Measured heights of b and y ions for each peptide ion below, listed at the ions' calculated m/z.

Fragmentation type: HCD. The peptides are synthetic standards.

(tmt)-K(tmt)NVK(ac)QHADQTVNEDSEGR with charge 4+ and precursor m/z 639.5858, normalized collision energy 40
175.119 : 250 = y1 | 232.140 : 430 = y2 | 294.218 : 50 = b1^2 |
351.239 : 110 = b2^2 | 361.183 : 60 = y3 | 400.773 : 190 = b3^2 |
412.592 : 250 = b6^3 | 436.271 : 100 = b7^3 | 448.215 : 649 = y4 |
474.614 : 649 = b8^3 | 485.826 : 889 = b4^2 | 517.300 : 150 = b9^3 |
549.855 : 999 = b5^2 | 563.242 : 210 = y5 | 587.428 : 30 = b1 |
618.385 : 220 = b6^2 | 692.285 : 120 = y6 | 701.471 : 50 = b2 |
711.417 : 220 = b8^2 | 800.539 : 60 = b3 | 806.328 : 400 = y7 |
905.396 : 110 = y8 | 970.645 : 100 = b4 | 1006.444 : 70 = y9 |
1098.703 : 50 = b5 | 1134.502 : 30 = y10

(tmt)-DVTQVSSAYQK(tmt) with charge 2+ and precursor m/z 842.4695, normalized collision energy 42
345.197 : 999 = b1 | 376.276 : 350 = y1 | 444.266 : 340 = b2 |
504.334 : 210 = y2 | 545.313 : 310 = b3 | 667.398 : 180 = y3 |
673.372 : 460 = b4 | 738.435 : 70 = y4 | 772.440 : 190 = b5 |
825.467 : 90 = y5 | 859.472 : 80 = b6 | 912.499 : 120 = y6 |
946.504 : 60 = b7 | 1011.567 : 50 = y7 | 1017.541 : 40 = b8 |
1139.626 : 20 = y8 | 1180.605 : 20 = b9 | 1240.673 : 20 = y9

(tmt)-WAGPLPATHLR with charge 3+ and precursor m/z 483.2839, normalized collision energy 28
175.119 : 30 = y1 | 263.658 : 20 = y4^2 | 288.203 : 20 = y2 |
347.703 : 679 = y6^2 | 416.250 : 20 = b1 | 425.262 : 50 = y3 |
487.287 : 40 = b2 | 526.310 : 150 = y4 | 544.308 : 999 = b3 |
597.347 : 150 = y5 | 641.361 : 20 = b4 | 694.399 : 779 = y6 |
754.445 : 270 = b5 | 807.484 : 20 = y7

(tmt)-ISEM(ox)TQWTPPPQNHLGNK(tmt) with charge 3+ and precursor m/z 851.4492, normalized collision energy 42
343.254 : 390 = b1 | 376.276 : 280 = y1 | 430.286 : 220 = b2 |
456.267 : 50 = y6^2 | 490.319 : 160 = y2 | 547.340 : 999 = y3 |
559.329 : 599 = b3 | 568.822 : 170 = y8^2 | 617.349 : 500 = y9^2 |
660.424 : 480 = y4 | 665.875 : 90 = y10^2 | 706.364 : 260 = b4 |
797.483 : 220 = y5 | 807.412 : 150 = b5 | 911.526 : 140 = y6 |
935.471 : 230 = b6 | 1039.585 : 50 = y7 | 1121.550 : 40 = b7 |
1136.637 : 170 = y8 | 1233.690 : 100 = y9

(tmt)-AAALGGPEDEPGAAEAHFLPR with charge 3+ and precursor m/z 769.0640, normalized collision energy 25
175.119 : 20 = y1 | 272.172 : 150 = y2 | 301.207 : 20 = b1 |
335.195 : 50 = y5^2 | 370.714 : 40 = y6^2 | 372.244 : 30 = b2 |
385.256 : 90 = y3 | 435.235 : 20 = y7^2 | 443.282 : 110 = b3 |
470.754 : 50 = y8^2 | 532.324 : 100 = y4 | 534.783 : 20 = y10^2 |
556.366 : 290 = b4 | 583.309 : 999 = y11^2 | 613.387 : 230 = b5 |
669.383 : 130 = y5 | 670.409 : 500 = b6 | 705.344 : 40 = y13^2 |
740.420 : 110 = y6 | 818.392 : 50 = y15^2 | 846.902 : 20 = y16^2 |
869.463 : 130 = y7 | 875.413 : 20 = y17^2 | 887.434 : 80 = b17^2 |
896.504 : 130 = b8 | 940.500 : 160 = y8 | 960.968 : 80 = b18^2 |
1011.531 : 250 = b9 | 1017.510 : 120 = b19^2 | 1068.558 : 120 = y10 |
1140.573 : 539 = b10 | 1165.611 : 539 = y11 | 1294.654 : 40 = y12 |
1365.685 : 10 = b13 | 1409.681 : 30 = y13 | 1636.802 : 10 = b16

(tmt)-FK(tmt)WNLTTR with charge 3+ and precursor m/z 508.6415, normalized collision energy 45
175.119 : 999 = y1 | 276.167 : 160 = y2 | 367.752 : 490 = b2^2 |
377.239 : 220 = b1 | 460.792 : 240 = b3^2 | 490.298 : 150 = y4 |
517.813 : 879 = b4^2 | 574.355 : 120 = b5^2 | 604.341 : 190 = y5 |
624.879 : 20 = b6^2 | 675.403 : 60 = b7^2 | 790.421 : 220 = y6 |
1034.619 : 30 = b4